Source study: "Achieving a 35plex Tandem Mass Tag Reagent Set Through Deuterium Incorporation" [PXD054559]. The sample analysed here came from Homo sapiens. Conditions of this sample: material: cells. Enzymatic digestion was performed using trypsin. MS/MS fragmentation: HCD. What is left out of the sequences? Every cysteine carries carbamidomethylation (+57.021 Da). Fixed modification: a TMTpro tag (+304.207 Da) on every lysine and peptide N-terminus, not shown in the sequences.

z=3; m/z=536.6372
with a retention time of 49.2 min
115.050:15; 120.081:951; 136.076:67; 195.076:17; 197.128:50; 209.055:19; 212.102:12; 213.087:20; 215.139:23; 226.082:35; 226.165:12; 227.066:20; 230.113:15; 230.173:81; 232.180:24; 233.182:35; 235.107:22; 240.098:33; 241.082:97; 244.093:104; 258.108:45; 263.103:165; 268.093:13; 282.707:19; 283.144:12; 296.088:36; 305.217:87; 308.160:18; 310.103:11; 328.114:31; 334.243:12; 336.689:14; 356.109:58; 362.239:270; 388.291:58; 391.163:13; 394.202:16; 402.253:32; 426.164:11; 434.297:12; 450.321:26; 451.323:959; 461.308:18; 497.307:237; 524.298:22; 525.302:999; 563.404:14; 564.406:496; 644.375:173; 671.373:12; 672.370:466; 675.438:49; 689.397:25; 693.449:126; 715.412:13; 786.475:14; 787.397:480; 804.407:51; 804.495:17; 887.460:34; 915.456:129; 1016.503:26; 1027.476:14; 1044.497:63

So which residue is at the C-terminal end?
K = lysine.

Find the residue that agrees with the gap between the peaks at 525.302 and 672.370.
The observed gap, 147.068, agrees with the residue mass of phenylalanine (F), 147.068.

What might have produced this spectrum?
1. GYFDQELK (high, 99%)

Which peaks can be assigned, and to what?
525.302 → b2
451.323 → y1
120.081 → Imm-F
564.406 → y2
787.397 → b4
672.370 → b3
362.239 → b1
497.307 → a2
644.375 → a3
263.103 → FD internal
915.456 → b5
693.449 → y3
244.093 → DQ internal
305.217 → intact tag
136.076 → Imm-Y
1044.497 → b6
675.438 → y3-H2O
258.108 → QE internal
887.460 → a5
240.098 → QE-H2O internal
402.253 → y4-H2O²⁺
1016.503 → a6
235.107 → FD-CO internal
282.707 → y2²⁺
230.113 → QE-CO internal
1027.476 → b6-NH3
391.163 → FDQ internal
334.243 → a1
434.297 → y1-NH3
226.165 → y1²⁺